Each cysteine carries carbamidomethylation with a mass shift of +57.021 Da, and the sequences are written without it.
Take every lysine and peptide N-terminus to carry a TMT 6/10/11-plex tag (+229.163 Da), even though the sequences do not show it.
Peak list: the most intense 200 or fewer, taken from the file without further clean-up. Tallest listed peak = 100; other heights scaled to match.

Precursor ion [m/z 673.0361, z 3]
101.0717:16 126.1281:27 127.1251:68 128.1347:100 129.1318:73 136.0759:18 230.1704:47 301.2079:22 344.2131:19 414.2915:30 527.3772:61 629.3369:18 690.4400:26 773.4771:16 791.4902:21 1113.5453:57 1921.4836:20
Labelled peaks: y5 at 629.3369, y9 at 1113.5453, b1 +A at 301.2079, b2 +I at 414.2915, b3 +L at 527.3772, b4 +Y at 690.4400, b5 +T at 791.4902, b5-H2O at 773.4771, imm. Q at 101.0717, imm. Y at 136.0759, whole tag at 230.1704, reporter at 126.1281, reporter at 127.1251, reporter at 128.1347, reporter at 129.1318
Peptide: AILYTLPCQVQTQPR
ID confidence: confident, 99%
Monoisotopic mass: 2016.1029 Da
Error: -8.1 ppm
Matched intensity: 94%
Bonds covered: 7 of 14
From protein: Tudor domain-containing protein 7A (tdrd7a, A6NAF9)
Protein positions: 430-444

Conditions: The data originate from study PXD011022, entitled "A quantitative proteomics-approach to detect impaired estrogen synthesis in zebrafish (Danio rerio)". Sample source (organism): Danio rerio. Protein cleavage by trypsin. The experiment used Q Exactive as its mass spectrometer.